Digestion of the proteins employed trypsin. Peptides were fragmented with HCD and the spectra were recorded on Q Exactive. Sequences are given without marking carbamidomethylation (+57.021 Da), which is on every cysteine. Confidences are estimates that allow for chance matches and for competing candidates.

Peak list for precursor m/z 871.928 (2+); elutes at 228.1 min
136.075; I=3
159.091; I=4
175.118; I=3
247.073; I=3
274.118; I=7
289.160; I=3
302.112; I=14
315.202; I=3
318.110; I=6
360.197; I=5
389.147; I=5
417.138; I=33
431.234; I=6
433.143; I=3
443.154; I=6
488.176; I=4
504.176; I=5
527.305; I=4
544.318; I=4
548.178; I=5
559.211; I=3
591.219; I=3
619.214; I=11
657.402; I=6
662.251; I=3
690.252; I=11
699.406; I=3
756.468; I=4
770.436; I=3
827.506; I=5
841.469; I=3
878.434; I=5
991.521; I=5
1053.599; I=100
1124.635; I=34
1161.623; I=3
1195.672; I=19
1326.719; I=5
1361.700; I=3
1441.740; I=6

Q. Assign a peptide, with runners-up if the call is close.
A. DWDMAAPEAVLLAAGGR, probability 99%

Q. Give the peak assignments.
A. {"159.09": "immonium W", "175.12": "y1", "247.07": "int. DM", "274.12": "a2", "289.16": "y3", "302.11": "b2", "318.11": "int. DMA", "360.20": "y4", "389.15": "a3", "417.14": "b3", "431.23": "y5", "527.31": "y11^2", "544.32": "y6", "548.18": "b4", "591.22": "a5", "619.21": "b5", "657.40": "y7", "690.25": "b6", "756.47": "y8", "827.51": "y9", "1053.60": "y11", "1124.64": "y12", "1195.67": "y13", "1326.72": "y14", "1441.74": "y15"}
Probable co-eluting peptide: VALVEAGIIGMTVSEVR [z=2] - y8 878.43, y9 991.52, y11 1161.62, y13 1361.70